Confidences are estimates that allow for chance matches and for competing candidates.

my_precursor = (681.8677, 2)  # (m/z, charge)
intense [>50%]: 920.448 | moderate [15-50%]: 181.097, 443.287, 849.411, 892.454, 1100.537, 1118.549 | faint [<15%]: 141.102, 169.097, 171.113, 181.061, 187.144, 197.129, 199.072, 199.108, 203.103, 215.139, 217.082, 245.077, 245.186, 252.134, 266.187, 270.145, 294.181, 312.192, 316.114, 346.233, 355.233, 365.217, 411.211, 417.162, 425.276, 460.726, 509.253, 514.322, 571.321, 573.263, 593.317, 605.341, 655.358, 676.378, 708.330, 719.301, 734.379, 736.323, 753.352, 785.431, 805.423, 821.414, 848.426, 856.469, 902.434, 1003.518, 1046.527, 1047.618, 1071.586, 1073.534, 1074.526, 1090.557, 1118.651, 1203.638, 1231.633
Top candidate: DEATRYLAPTIL (confidence 0.99)
Calculated mass: 1361.7191 Da; Error: +1.3 ppm; Neutral mass: 1361.721 Da
Annotated peaks: 141.102 (int(AP-CO)) | 169.097 (int(AP)) | 171.113 (int(PT-CO)) | 181.097 (int(PT-H2O)) | 187.144 (int(TI-CO)) | 197.129 (int(TI-H2O)) | 199.108 (int(PT)) | 215.139 (int(TI)) | 217.082 (a2) | 245.077 (b2) | 245.186 (y2) | 252.134 (int(APT-H2O)) | 270.145 (int(APT)) | 294.181 (int(PTI-H2O)) | 312.192 (int(PTI)) | 316.114 (b3) | 346.233 (y3) | 417.162 (b4) | 425.276 (y4-H2O) | 443.287 (y4) | 460.726 (b8 2+) | 509.253 (b9 2+) | 514.322 (y5) | 573.263 (b5) | 708.330 (a6) | 719.301 (b6-NH3) | 736.323 (b6) | 821.414 (a7) | 849.411 (b7) | 892.454 (a8) | 902.434 (b8-H2O) | 920.448 (b8) | 1047.618 (y9) | 1090.557 (a10) | 1100.537 (b10-H2O) | 1118.549 (b10) | 1118.651 (y10) | 1203.638 (a11) | 1231.633 (b11)

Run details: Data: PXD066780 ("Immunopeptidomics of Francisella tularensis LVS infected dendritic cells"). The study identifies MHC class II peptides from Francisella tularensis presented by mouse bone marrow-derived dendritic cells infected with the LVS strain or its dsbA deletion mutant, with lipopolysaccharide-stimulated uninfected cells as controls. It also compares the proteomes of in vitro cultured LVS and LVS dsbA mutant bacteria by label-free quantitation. The peptides under study were measured in the absence of a protease digestion step. Data were collected on Q Exactive.